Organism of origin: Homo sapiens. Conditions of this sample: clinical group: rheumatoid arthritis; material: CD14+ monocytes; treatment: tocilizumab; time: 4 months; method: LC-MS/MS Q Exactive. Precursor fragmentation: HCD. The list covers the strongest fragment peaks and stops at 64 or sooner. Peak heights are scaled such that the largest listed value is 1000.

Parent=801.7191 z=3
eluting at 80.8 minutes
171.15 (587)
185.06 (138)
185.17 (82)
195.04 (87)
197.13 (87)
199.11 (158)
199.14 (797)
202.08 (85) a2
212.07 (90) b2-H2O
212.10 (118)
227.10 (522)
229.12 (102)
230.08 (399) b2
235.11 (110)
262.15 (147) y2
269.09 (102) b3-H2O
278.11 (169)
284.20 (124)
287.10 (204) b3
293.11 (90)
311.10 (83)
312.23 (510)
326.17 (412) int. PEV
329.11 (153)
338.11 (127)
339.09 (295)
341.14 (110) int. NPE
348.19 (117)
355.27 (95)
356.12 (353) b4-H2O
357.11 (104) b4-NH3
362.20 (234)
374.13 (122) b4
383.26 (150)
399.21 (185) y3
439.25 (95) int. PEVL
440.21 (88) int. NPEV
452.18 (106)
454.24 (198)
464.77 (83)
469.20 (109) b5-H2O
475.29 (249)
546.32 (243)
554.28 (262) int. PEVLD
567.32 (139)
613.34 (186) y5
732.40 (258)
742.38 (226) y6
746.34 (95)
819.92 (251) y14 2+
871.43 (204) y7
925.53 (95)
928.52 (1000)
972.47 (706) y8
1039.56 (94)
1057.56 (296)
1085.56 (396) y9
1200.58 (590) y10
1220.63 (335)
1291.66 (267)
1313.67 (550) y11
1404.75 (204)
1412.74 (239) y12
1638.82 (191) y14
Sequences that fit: {"DNGSIYNPEVLDITEETLHSR via the M+1 peak": 0.90}
Calculated monoisotopic mass: 2401.1397 Da | Backbone bonds with an ion: 14 of 20 | Source protein: Large ribosomal subunit protein uL10 (RPLP0, P05388) | Location: 194-214 | Protein's organism: Homo sapiens | Precursor neutral mass: 2402.135 Da (M+1 peak) | Stretches of unproven order: D1-N2, I5-N7, P8-E9, T17-L18, S20-R21